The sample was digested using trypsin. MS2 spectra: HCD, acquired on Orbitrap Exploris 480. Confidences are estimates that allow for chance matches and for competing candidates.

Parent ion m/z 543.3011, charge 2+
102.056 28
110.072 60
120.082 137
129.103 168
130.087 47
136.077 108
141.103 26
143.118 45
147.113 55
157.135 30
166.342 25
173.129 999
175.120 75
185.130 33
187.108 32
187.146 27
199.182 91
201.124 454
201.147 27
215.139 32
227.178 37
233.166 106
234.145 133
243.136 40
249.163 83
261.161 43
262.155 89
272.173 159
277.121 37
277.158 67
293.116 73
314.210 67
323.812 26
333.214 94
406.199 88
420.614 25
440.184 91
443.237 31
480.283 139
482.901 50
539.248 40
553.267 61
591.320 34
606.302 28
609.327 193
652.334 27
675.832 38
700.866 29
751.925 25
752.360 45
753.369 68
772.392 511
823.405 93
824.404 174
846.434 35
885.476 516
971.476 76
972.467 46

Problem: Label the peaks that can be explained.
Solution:
147.113,y1
234.145,y2
333.214,y3
480.283,y4
609.327,y5
772.392,y6
885.476,y7
443.237,y7 2+
201.124,b2
314.210,b3
129.103,y1-H2O
130.087,y1-NH3
591.320,y5-H2O
173.129,a2
187.108,int. VS
199.182,int. LL-CO
227.178,int. LL
249.163,int. LY-CO
277.121,int. EF
277.158,int. LY
293.116,int. YE
406.199,int. LYE
440.184,int. YEF
539.248,int. YEFV
553.267,int. LYEF
102.056,imm E
120.082,imm F
136.077,imm Y

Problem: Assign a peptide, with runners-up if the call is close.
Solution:
1. SLLYEFVSK, probability 99%

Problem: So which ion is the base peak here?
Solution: The ion a2 accounts for m/z 173.129: the first 2 residues (SL), charge 1+, minus CO.